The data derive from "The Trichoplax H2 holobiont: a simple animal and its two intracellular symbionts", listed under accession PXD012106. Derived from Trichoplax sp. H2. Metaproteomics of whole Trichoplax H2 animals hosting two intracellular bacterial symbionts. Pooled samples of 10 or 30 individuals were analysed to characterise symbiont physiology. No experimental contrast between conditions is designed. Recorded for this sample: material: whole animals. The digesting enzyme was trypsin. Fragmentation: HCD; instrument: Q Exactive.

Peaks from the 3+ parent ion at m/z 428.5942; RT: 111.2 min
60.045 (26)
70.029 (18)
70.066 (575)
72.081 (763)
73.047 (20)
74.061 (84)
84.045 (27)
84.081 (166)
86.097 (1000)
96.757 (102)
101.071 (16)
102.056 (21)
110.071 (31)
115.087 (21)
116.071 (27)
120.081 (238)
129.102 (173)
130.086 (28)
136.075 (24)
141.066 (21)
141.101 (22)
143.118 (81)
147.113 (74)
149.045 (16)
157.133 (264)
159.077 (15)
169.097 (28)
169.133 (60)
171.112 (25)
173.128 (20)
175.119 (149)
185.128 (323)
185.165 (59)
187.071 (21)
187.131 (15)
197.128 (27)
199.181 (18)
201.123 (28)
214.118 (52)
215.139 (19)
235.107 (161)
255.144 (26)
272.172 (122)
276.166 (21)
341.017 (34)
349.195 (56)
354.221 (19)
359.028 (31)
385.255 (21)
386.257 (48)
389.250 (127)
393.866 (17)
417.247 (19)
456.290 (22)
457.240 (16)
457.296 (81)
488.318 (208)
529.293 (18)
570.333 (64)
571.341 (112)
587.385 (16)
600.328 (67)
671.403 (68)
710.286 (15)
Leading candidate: TGKIEAPVVITR, probability 0.99
Chemical formula: C57H102N16O17
Calculated monoisotopic mass: 1282.7609 Da
Protein: Urocanate hydratase (TRIADDRAFT_36098, B3S0X0)
Position in protein: 533-544
Marked peaks: 86.097 is imm L/I | 72.081 is imm V | 70.066 is imm P | 488.318 is y4 | 84.081 is imm K-NH3 | 175.119 is y1 | 389.250 is y3 | 74.061 is a1 | 600.328 is b6 | 169.133 is internal PV-CO | 349.195 is b7(2+) | 169.097 is internal AP | 197.128 is internal PV | 84.045 is imm E-H2O | 141.101 is internal AP-CO | 102.056 is imm E | 276.166 is y2 | 141.066 is b2-H2O | 215.139 is internal IT | 529.293 is b5 | 587.385 is y5 | 159.077 is b2